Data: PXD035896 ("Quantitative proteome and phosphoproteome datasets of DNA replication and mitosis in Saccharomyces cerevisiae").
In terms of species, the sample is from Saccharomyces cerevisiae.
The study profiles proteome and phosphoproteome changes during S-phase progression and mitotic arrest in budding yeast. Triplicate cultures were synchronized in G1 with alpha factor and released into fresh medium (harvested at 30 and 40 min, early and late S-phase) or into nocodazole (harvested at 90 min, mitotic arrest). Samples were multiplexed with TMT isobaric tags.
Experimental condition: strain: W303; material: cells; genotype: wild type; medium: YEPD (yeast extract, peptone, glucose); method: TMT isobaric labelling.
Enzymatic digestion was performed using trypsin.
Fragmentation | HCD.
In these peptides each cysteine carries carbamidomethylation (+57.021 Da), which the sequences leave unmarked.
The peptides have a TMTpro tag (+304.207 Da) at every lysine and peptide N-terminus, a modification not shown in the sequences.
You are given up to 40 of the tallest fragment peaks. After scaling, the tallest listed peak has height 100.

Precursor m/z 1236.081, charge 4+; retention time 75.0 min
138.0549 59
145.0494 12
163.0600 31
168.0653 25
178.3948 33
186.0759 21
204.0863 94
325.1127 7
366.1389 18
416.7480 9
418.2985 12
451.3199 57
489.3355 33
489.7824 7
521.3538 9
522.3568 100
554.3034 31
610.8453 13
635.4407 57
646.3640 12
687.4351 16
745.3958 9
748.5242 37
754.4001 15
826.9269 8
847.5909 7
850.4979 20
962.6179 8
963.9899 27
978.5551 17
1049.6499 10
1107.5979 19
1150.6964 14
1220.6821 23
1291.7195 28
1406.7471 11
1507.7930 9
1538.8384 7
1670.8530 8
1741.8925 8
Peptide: no confident match